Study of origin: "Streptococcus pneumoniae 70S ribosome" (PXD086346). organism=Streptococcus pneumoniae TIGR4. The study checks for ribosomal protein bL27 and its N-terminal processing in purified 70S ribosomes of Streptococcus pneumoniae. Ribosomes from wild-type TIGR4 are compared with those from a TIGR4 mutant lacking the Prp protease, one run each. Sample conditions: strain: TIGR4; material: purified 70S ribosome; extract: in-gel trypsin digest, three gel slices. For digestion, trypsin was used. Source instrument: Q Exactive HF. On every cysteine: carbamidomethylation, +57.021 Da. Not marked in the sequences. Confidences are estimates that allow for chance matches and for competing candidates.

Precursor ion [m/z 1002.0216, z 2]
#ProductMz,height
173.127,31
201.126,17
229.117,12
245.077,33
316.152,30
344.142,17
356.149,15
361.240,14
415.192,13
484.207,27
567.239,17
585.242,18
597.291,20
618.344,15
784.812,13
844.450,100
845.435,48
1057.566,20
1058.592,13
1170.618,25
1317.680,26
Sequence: SIDEVAAFLNVPEEQTIK
Confidence: good
PTMs: none
Chemical formula: C89H143N21O31
Calculated mass: 2002.0259 Da
Precursor error: +1.4 ppm
Backbone bonds with an ion: 8 of 17
Precursor neutral mass: 2002.029 Da
Order taken from the database: S1-I2, E4-A7, N10-V11, P12-E13, E14-Q15, T16-K18
Annotation: a(2) at 173.127, b(2) at 201.126, int ID at 229.117, int DE at 245.077, b(3) at 316.152, y(3) at 361.240, int PEEQ at 484.207, b(6)-H2O at 597.291, y(5) at 618.344, y(7) at 844.450, y(9) at 1057.566, y(10) at 1170.618, y(11) at 1317.680